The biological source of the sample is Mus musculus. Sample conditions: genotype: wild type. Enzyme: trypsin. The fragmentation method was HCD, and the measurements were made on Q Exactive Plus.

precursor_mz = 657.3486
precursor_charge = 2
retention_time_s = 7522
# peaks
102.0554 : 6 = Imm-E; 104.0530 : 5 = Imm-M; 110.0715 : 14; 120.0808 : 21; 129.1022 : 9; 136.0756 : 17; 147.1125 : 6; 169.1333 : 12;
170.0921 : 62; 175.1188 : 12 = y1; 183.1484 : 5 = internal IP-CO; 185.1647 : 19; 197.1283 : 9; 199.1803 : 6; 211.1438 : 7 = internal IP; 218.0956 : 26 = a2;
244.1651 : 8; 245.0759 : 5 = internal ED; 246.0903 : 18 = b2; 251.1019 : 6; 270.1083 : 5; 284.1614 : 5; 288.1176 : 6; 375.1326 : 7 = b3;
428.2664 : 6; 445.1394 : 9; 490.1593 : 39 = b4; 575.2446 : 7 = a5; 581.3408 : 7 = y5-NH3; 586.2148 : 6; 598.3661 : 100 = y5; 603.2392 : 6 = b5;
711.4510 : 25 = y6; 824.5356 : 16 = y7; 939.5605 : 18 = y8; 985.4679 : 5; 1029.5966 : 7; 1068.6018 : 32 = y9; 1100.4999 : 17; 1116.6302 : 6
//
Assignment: [+57.0215]-GMEDLIPLVNR
How sure: 70%